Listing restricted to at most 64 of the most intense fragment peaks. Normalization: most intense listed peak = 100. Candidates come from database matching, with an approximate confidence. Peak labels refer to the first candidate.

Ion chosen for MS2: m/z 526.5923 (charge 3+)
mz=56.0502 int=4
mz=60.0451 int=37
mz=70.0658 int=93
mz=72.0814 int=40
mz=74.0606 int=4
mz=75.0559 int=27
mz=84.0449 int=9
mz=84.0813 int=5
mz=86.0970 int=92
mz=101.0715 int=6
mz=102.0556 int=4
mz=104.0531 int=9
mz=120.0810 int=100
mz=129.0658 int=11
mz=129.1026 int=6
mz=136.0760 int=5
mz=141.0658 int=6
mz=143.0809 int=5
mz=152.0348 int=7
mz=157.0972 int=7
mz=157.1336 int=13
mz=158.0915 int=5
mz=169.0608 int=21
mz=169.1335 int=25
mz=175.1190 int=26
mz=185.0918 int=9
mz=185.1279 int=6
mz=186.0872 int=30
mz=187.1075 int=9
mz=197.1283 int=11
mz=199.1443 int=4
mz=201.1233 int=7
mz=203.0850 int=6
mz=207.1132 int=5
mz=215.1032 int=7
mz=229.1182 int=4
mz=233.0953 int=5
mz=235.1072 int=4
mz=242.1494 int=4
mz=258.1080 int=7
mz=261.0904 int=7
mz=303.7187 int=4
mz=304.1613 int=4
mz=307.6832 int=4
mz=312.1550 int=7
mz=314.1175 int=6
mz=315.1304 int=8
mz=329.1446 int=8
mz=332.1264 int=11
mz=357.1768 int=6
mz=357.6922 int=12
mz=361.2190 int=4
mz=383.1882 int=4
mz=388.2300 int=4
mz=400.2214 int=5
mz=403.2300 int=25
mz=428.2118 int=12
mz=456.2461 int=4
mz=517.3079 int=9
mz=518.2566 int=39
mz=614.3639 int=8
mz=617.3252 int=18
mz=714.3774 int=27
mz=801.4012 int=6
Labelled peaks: 175.1190 [y(1) +R]; 304.1613 [y(2) +E]; 403.2300 [y(3) +V]; 518.2566 [y(4) +D]; 617.3252 [y(5) +V]; 714.3774 [y(6) +P]; 357.6922 [y(6)++]; 186.0872 [b(2) +GQ]; 315.1304 [b(3) +E]; 169.0608 [b(2)-NH3]; 158.0915 [a(2)]; 157.0972 [internal SP-CO]; 157.1336 [internal AL-CO]; 169.1335 [internal PV-CO]; 185.0918 [internal SP]; 185.1279 [internal AL]; 187.1075 [internal VD-CO]; 197.1283 [internal PV]; 201.1233 [internal VE-CO]; 203.0850 [internal MA]; 207.1132 [internal FS-CO]; 215.1032 [internal VD]; 229.1182 [internal VE]; 233.0953 [internal EM-CO]; 235.1072 [internal FS]; 258.1080 [internal QE]; 261.0904 [internal EM]; 312.1550 [internal PVD]; 314.1175 [internal EMA-H2O]; 332.1264 [internal EMA]; 60.0451 [immonium S]; 70.0658 [immonium P]; 72.0814 [immonium V]; 84.0449 [immonium E-H2O]; 86.0970 [immonium L/I]; 101.0715 [immonium Q]; 102.0556 [immonium E]; 104.0531 [immonium M]; 120.0810 [immonium F]
Sequences that fit:
1. GQEMALFSPVDVER - secure, 99%
Formula: C68H108N18O23S
Monoisotopic mass: 1576.7555 Da
Matched intensity: 82%
Bonds covered: 8 of 13
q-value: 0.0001
Protein match: Ribonucleoside-diphosphate reductase (FTRO_0060910, A0A3F3H4H7)
Protein positions: 299-312

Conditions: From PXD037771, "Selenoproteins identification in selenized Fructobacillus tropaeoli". Organism: Fructobacillus tropaeoli. Digestion enzyme: trypsin. The mass spectrometer used was Q Exactive HF, with HCD as the fragmentation method.